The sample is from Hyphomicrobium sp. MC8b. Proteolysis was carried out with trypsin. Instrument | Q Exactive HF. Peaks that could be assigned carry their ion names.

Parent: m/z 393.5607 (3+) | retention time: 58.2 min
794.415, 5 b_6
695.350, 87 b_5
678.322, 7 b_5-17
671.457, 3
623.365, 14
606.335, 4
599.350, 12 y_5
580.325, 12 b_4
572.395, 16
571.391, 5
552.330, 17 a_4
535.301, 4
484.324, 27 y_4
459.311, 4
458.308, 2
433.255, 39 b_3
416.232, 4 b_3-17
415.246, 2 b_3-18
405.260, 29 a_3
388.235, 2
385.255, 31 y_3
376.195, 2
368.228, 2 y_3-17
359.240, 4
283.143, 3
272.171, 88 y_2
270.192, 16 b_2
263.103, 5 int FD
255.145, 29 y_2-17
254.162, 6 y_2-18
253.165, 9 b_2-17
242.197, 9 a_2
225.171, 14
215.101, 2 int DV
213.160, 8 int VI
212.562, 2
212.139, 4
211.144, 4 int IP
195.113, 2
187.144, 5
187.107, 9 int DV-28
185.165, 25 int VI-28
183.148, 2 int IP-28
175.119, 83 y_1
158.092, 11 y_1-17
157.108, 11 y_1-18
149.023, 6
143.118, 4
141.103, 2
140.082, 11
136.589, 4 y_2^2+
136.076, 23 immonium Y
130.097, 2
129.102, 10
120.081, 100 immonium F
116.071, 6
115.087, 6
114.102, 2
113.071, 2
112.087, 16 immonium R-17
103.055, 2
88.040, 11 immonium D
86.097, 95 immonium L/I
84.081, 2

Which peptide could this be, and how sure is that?
RLYFDVIPR (prob. 99%)

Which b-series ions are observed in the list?
b2, b3, b4, b5 and b6.

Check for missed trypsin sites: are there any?
The enzyme failed to cut after R1, giving a count of 1.